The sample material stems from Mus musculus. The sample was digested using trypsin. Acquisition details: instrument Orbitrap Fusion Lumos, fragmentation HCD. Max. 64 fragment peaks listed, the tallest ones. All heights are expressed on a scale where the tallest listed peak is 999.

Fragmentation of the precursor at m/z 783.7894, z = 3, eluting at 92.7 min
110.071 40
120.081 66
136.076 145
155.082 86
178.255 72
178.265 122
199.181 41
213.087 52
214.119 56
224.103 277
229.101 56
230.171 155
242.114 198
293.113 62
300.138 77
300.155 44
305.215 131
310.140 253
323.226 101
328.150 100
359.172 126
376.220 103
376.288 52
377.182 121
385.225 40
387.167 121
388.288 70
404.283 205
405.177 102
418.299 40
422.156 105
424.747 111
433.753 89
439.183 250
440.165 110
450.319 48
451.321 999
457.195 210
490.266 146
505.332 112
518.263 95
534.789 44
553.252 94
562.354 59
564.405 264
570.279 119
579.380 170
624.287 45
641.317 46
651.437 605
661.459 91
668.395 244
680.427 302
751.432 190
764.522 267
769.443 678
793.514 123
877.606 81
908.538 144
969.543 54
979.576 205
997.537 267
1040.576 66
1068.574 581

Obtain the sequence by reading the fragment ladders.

The 3+ precursor at m/z 783.7894 corresponds to a neutral mass of 2348.346 Da.

y series, read from the C-terminus, starting from water plus a proton (19.018):
y1 451.321: +432.303 = K(+304.21)
y2 564.405: +113.084 = L/I
y3 651.437: +87.032 = S
y4 764.522: +113.085 = L/I
y5 877.606: +113.084 = L/I
From the end of the y ladder to the whole peptide (MH+): 1471.75 = an unread stretch

b series, N-terminal residue first, counted from a proton (1.007):
b1 404.283: +403.276 = V with the terminal +304.21
b2 505.332: +101.049 = T
b3 668.395: +163.063 = Y
b4 769.443: +101.048 = T
b6 997.537: +228.094 = a gap (could be D + L/I, or E + V, or M + P, or N + N, in either order)
b7 1068.574: +71.037 = A

Across the two ladders, b 1068.574 to the complement of y 877.606: 404.18 = an unread stretch

From these steps alone: [+304.2071]-VTYT<gap 228.094>A<gap 404.18>LLSLK[+304.2071]. L = Leu or Ile.

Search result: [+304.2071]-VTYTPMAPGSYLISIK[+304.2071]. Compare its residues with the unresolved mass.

Gap 228.094 -> PM (228.093)
Gap 404.18 -> PGSY (404.170)
Whole peptide: calculated 2348.331 Da, measured 2348.346.

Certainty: 0.99
Fragment ions: {"451.32": "y1", "769.44": "b4", "651.44": "y3", "1068.57": "b7", "224.10": "internal PGS-H2O", "764.52": "y4", "997.54": "b6", "564.41": "y2", "668.40": "b3", "404.28": "b1", "242.11": "internal PGS", "751.43": "b4-H2O", "136.08": "immonium Y", "305.22": "intact tag", "505.33": "b2", "405.18": "internal PGSY", "518.26": "internal PGSYL", "155.08": "internal PG", "877.61": "y5", "300.14": "internal PMA", "1040.58": "a7", "229.10": "internal PM", "969.54": "a6", "376.29": "a1"}